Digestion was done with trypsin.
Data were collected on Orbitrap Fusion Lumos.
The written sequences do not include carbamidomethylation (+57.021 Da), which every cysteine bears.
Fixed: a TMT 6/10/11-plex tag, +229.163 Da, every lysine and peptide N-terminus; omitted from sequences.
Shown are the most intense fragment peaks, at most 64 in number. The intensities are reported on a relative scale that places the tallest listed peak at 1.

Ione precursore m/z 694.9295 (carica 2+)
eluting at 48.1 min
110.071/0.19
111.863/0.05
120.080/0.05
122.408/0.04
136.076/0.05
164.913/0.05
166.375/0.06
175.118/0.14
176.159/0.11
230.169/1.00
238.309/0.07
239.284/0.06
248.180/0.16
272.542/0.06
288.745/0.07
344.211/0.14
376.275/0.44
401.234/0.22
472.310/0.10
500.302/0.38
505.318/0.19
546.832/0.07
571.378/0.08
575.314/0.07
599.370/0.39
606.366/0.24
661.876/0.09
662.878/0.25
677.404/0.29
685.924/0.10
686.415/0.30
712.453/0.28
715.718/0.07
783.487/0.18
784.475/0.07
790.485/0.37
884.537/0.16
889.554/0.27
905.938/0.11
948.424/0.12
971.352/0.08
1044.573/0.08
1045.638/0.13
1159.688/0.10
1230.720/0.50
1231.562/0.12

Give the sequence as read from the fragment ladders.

A neutral mass of 1387.844 Da follows from the precursor at m/z 694.9295 with charge 2+.

We read the y series from the C-terminus, starting from water plus a proton (19.018):
y1 376.275: +357.257 = K(+229.16)
y2 505.318: +129.043 = E
y3 606.366: +101.048 = T
y4 677.404: +71.038 = A
y5 790.485: +113.081 = L/I
y6 889.554: +99.069 = V
y? 1045.638: +156.084 = a gap, perhaps R, or G + V
Subtract the last y ion from the whole peptide (MH+): 343.21 = N with the terminal +229.16

b series read N-terminus first; origin at a proton (1.007):
b1 344.211: +343.204 = N with the terminal +229.16
b2 401.234: +57.023 = G
b3 500.302: +99.068 = V
b4 599.370: +99.068 = V
b5 712.453: +113.083 = L/I
b6 783.487: +71.034 = A
b7 884.537: +101.050 = T
The last b ion falls 486.30 short of MH+ minus water, which corresponds to a gap, perhaps E + K(+229.16)

With a calculated mass of 1387.844 Da, NGVVLATEK is the matched peptide. The steps do not tell L from I, so the letters chosen there are not shown by the ladders.

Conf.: 99%
Labelled peaks: 230.169 cleaved tag, 344.211 b1, 376.275 y1, 401.234 b2, 472.310 a3, 500.302 b3, 505.318 y2, 571.378 a4, 599.370 b4, 606.366 y3, 677.404 y4, 685.924 precursor-H2O 2+, 686.415 precursor-NH3 2+, 712.453 b5, 783.487 b6, 790.485 y5, 884.537 b7, 889.554 y6, 1045.638 y8